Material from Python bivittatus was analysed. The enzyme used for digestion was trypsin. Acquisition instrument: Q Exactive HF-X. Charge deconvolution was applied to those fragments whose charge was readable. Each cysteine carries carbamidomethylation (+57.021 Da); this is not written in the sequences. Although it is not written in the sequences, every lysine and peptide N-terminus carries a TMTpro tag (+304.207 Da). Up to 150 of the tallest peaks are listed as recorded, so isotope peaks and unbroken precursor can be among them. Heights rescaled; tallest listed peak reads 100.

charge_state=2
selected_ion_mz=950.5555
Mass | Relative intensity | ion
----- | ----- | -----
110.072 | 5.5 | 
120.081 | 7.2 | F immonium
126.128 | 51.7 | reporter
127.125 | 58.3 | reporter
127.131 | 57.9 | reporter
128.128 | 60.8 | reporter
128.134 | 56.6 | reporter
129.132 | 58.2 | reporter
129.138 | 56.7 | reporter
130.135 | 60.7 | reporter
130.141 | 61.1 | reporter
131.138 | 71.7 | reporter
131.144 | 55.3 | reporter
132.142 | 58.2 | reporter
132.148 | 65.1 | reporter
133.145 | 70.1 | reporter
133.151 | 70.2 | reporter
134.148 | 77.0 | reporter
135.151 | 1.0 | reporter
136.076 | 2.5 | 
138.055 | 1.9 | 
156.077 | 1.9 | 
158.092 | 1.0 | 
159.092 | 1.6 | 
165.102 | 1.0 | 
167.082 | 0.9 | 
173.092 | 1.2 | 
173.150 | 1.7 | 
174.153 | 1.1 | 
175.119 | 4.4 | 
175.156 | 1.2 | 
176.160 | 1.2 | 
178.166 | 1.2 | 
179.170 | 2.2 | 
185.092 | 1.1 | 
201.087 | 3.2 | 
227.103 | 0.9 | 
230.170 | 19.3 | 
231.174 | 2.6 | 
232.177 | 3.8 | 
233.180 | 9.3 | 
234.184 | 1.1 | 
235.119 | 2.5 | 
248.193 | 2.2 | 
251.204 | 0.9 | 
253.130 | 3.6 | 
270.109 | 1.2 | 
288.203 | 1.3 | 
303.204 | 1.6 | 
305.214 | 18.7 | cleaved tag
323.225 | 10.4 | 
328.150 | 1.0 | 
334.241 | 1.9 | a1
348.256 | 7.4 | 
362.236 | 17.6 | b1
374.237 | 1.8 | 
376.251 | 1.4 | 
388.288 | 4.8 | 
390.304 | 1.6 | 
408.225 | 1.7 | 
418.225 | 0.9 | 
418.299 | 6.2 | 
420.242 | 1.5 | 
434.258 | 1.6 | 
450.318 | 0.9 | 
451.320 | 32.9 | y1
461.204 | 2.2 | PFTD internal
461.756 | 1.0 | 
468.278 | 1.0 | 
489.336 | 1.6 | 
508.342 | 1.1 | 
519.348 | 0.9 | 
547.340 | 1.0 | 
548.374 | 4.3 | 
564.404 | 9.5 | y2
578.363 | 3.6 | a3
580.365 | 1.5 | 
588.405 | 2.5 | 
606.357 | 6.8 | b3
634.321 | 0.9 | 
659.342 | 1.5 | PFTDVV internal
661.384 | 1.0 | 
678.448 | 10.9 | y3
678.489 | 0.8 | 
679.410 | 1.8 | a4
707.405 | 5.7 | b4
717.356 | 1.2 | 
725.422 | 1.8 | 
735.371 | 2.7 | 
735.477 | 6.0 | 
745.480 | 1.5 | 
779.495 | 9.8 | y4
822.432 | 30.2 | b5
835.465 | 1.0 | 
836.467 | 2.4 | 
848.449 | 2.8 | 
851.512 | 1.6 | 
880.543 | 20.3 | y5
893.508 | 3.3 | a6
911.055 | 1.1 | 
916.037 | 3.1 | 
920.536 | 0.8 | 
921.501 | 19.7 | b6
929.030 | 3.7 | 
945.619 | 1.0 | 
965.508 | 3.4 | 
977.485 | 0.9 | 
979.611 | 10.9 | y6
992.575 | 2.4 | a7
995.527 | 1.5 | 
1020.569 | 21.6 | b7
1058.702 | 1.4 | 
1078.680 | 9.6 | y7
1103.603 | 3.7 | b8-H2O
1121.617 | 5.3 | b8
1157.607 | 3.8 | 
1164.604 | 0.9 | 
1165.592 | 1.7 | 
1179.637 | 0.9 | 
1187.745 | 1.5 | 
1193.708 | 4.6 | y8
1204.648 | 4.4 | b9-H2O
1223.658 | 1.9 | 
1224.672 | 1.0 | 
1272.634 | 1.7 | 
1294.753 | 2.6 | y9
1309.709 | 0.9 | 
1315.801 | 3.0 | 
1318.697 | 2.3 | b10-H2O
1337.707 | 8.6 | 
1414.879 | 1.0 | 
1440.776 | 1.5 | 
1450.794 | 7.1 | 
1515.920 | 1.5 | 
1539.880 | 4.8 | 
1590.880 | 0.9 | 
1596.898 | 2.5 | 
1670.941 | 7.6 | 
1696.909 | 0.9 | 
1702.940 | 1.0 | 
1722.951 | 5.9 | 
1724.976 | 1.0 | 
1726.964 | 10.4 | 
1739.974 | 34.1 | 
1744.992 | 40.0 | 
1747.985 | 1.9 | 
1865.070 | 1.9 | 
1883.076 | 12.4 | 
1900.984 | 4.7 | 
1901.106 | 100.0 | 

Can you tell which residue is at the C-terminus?
K = lysine.

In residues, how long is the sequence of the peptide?
12 residues in total.

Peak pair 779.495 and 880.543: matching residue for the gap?
Observed difference: 101.048. Matching residue: threonine (T). Residue mass: 101.048.

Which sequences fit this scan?
GPFTDVVTTNLK (99%)

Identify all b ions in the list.
b1, b3, b4, b5, b6, b7 and b8.

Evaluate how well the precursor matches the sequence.
From the calculated m/z, 950.5554, an error of +0.1 ppm follows.